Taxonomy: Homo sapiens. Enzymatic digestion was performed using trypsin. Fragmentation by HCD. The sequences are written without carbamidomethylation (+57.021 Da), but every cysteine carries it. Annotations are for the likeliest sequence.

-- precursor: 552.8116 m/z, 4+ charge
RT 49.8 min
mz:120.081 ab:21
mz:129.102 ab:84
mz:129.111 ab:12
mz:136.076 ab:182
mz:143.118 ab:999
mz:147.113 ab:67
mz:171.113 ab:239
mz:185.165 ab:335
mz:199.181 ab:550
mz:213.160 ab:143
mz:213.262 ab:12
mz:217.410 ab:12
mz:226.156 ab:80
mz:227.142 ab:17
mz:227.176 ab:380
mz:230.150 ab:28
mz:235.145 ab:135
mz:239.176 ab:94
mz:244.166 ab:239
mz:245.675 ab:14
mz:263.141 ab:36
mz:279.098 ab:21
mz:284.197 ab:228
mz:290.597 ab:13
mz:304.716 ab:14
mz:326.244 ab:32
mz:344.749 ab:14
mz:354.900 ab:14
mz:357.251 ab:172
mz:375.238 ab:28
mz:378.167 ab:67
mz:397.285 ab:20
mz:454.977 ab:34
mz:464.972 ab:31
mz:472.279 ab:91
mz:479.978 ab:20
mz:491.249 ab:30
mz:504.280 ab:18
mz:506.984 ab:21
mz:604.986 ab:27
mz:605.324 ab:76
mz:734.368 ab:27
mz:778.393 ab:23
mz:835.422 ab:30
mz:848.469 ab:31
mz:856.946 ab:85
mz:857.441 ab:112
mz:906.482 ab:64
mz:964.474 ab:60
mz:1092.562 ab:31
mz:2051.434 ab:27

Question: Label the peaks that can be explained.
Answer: y1 +K at 147.11, y2 +P at 244.17, y3 +L at 357.25, y4 +D at 472.28, y6 +FD at 734.37, y7 +T at 835.42, y8 +E at 964.47, y9 +K at 1092.56, y14²⁺ at 856.95, y15²⁺ +V at 906.48, b2 +GI at 171.11, b3 +I at 284.20, b4 +L at 397.29, y1-H2O at 129.10, y2-H2O at 226.16, y2-NH3 at 227.14, a2 at 143.12, internal LV-CO at 185.17, internal II-CO at 199.18, internal LV at 213.16, internal II at 227.18, internal TK at 230.15, internal VY-CO at 235.15, internal VY at 263.14, internal YD at 279.10, internal ILV at 326.24, internal VYD at 378.17, internal LVYD at 491.25, immonium F at 120.08, immonium Y at 136.08, y14²⁺ M+1 at 857.44

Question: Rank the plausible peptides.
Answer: GIILVYDITKKETFDDLPK
Est. probability: 0.99

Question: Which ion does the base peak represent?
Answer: The ion a2 gives the peak at m/z 143.118; it corresponds to the first 2 residues (GI), charge 1+, minus CO.

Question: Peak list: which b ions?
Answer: b2, b3 and b4.

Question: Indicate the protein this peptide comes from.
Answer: Ras-related protein Rab-12 (RAB12, Q6IQ22), residues 117 to 135.

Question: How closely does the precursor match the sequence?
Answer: Computed m/z 552.8095, giving +3.8 ppm error.